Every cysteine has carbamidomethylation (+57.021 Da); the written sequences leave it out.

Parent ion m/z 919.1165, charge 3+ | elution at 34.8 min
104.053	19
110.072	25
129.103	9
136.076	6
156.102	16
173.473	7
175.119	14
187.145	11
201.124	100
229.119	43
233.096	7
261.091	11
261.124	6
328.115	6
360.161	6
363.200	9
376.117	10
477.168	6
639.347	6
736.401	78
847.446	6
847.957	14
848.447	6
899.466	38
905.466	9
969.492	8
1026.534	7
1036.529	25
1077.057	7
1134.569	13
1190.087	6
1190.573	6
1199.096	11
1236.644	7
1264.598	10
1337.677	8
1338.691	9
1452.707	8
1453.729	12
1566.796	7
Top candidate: DIMEDTIEDKLDTK[Lactyl]HYPYISTR
Match probability: 0.90
PTMs: lactylation on K14 | Formula: C120H187N29O43S | Error: +7.9 ppm | Backbone bonds with an ion: 13 of 21 | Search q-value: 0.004 | Source protein: Syntaxin-binding protein 1 (Stxbp1, O08599) | Residues: 484-505 | Stretches of unproven order: D1-I2, E4-I7, E8-D9, K10-L11, Y18-I19, S20-T21
Identified fragments: a2 at 201.124; y6 at 736.401; b2 at 229.119; y7 at 899.466; y8 at 1036.529; imm H at 110.072; imm M at 104.053; y1 at 175.119; ME internal at 261.091; MED internal at 376.117; y10 13C at 1338.691; y3 at 363.200; y11 at 1452.707; y15++ at 969.492; y10 at 1337.677; ME-CO internal at 233.096; y9 at 1236.644; y5 at 639.347; b3 at 360.161; y19-NH3++ at 1190.087; MEDT internal at 477.168; y13++ at 847.446; YP internal at 261.124; imm Y at 136.076

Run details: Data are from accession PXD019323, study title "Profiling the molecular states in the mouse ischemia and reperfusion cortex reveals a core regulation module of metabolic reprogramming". Species: Mus musculus. The protease used was trypsin. The peptide ions were fragmented by HCD; the mass spectrometer was Q Exactive Plus.